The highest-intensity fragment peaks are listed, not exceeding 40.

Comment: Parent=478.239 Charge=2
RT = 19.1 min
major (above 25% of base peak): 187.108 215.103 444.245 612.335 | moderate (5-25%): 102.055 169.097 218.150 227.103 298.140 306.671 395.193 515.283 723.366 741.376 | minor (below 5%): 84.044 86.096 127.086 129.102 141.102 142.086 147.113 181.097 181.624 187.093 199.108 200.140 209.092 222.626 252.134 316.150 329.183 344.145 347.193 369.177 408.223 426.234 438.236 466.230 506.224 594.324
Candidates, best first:
1. DVEPAPEAK (99%)
Calculated monoisotopic mass: 954.4658 Da
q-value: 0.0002
Stretches of unproven order: D1-V2
Interpreted peaks: 187.108 = a2; 444.245 = y4; 612.335 = y6; 215.103 = b2; 218.150 = y2; 723.366 = y7-H2O; 298.140 = internal-EPA; 515.283 = y5; 227.103 = internal-EP; 169.097 = internal-PA; 102.055 = imm(E); 741.376 = y7; 306.671 = y6²⁺; 395.193 = internal-EPAP; 466.230 = internal-PAPEA; 209.092 = internal-EP-H2O; 344.145 = b3; 426.234 = y4-H2O; 316.150 = a3; 141.102 = internal-PA-CO; 84.044 = imm(E-H2O); 147.113 = y1; 199.108 = internal-EP-CO; 129.102 = y1-H2O; 347.193 = y3; 329.183 = y3-H2O; 222.626 = y4²⁺; 594.324 = y6-H2O; 200.140 = y2-H2O; 369.177 = internal-APEA

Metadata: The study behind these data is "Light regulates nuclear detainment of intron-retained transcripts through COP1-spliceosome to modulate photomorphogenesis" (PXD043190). The sample originates from Arabidopsis thaliana. enzyme=trypsin. Acquisition: HCD on Orbitrap Fusion.